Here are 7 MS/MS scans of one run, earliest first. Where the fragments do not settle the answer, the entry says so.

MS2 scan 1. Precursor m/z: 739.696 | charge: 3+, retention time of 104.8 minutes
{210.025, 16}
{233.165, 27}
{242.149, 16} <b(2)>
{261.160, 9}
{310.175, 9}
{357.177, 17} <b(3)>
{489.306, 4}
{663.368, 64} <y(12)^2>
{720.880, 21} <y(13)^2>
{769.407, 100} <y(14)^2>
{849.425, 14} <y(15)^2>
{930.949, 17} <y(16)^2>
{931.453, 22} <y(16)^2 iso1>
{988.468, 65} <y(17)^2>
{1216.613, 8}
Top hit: IQDYC(+57.02)PN(+0.98)GLQVEGRPQVSR
Chance of being right: 0.90
Modifications: carbamidomethylation on C5 and deamidation on N7; Explained intensity: 82%; Cleavages seen: 6 of 18; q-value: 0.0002

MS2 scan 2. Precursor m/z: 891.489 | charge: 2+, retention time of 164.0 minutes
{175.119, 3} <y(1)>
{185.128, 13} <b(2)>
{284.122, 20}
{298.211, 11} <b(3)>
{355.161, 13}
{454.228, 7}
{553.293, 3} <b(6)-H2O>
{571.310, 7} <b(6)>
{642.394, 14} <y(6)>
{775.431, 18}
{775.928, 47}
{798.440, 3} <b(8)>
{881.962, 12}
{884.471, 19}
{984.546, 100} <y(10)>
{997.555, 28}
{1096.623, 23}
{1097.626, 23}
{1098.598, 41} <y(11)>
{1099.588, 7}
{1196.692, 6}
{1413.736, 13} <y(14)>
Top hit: IAIASDLNPGTSPALSVR
Chance of being right: 0.75
Lower-ranked matches: IALASDLNPGTSPGLSLR (prob. 0.15)

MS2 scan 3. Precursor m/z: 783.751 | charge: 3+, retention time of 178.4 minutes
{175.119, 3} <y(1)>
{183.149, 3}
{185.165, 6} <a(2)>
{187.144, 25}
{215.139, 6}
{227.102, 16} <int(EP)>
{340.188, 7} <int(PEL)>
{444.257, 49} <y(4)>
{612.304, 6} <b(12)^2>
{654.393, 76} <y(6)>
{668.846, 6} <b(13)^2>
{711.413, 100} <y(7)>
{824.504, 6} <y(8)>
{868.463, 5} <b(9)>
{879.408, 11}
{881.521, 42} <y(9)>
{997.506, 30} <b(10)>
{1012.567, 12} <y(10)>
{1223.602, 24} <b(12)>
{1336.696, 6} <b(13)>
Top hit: LVGYAHAGVEPELMGLGPIPATR as its M+1 isotope
Chance of being right: 0.90
Modifications: none; Explained intensity: 90%; Cleavages seen: 10 of 22; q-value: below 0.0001

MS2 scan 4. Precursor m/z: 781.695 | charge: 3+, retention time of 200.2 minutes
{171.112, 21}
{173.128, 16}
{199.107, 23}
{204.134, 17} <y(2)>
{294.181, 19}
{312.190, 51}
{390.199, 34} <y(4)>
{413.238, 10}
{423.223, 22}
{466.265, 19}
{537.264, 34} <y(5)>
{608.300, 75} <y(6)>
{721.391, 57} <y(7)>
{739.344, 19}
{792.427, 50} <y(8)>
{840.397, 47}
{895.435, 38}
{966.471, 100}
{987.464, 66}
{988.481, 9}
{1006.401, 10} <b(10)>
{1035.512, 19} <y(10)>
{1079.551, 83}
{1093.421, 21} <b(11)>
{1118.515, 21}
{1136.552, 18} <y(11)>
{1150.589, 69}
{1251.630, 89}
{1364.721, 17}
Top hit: AADGSMRDAMSLTDQAIAFGEGK as its M+1 isotope
Chance of being right: 0.90
Modifications: none; Explained intensity: 31%; Cleavages seen: 10 of 22; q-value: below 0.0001

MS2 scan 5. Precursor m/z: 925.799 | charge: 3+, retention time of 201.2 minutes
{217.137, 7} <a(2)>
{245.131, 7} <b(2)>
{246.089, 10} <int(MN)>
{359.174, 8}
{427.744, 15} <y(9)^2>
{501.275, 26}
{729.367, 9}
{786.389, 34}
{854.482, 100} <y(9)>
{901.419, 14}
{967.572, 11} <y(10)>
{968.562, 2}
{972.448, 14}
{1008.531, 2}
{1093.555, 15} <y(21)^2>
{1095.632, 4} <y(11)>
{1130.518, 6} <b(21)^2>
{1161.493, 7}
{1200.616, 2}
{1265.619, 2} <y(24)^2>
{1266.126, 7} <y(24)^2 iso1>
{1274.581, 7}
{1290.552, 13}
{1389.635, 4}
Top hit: IMMNVGNPDRAFDFAQLPNAGVGLAR as its M+1 isotope
Chance of being right: 0.50
Lower-ranked matches: IMMN(+0.98)VGNPDRAFDFAQLPNAGVGLAR (prob. 0.10)

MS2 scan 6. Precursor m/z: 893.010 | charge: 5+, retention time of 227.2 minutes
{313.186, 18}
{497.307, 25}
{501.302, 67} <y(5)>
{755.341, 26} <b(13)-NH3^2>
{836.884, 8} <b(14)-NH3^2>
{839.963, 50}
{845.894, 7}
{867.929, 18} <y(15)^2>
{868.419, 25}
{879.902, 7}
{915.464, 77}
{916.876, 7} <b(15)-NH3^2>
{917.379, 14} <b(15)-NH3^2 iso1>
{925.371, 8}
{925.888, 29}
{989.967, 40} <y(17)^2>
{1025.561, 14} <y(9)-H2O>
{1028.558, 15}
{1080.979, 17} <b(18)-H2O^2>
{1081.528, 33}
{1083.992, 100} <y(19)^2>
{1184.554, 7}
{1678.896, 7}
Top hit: QAFEEAIHTHAYQYC(+57.02)IESLGMDEGEIFNMYHEIPSVAK as its M+3 isotope
Chance of being right: 0.50
Lower-ranked matches: Q(+0.98)AFEEAIHTHAYQYC(+57.02)IESLGMDEGEIFNMYHEIPSVAK as its M+2 isotope (prob. 0.05)

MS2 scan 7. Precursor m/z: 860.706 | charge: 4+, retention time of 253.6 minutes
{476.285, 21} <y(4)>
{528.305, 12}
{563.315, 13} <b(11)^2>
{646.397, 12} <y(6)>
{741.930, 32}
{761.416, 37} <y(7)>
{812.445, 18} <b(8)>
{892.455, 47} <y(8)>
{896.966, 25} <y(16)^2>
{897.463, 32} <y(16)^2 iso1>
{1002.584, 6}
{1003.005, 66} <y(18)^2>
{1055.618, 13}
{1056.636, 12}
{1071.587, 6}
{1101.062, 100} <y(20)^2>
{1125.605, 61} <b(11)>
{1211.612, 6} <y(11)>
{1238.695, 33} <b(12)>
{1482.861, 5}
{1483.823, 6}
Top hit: KVISTPADIEALPVPDPQKDLGYVMDAVSTIR as its M+1 isotope
Chance of being right: 0.90
Modifications: none; Explained intensity: 84%; Cleavages seen: 10 of 31; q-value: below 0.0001

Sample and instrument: Sampled organism(s): Pseudomonas putida KT2440. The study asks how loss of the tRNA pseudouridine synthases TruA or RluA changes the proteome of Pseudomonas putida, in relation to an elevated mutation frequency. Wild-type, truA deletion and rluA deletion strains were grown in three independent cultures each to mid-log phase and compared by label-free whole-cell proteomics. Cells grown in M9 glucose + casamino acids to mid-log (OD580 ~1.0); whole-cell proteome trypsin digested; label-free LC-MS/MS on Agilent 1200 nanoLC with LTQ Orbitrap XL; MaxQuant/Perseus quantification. Conditions of this sample: strain: PaW85 (KT2440 isogenic); material: whole cells; genotype: truA deletion; medium: M9 glucose + casamino acids; time: mid-log phase. For digestion, trypsin was used. Instrument for these spectra: LTQ Orbitrap XL.